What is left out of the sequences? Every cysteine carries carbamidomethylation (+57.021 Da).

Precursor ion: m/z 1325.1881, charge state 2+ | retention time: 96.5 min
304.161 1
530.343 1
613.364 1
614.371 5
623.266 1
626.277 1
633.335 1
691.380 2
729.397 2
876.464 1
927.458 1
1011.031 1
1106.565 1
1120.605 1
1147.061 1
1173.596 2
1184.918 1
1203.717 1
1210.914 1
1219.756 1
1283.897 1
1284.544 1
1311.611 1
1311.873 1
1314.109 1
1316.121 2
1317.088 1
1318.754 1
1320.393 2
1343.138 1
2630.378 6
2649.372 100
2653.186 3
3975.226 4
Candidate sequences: {"LLSGFTADTSLLGSLPNSFDPIVER": 0.60, "other": 0.40}
Peak identities:
mz,ion
304.161,y2
613.364,y5
1106.565,b11
1173.596,y10
2649.372,precursor

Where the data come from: Digestion enzyme: trypsin. The peptides were measured on timsTOF Pro.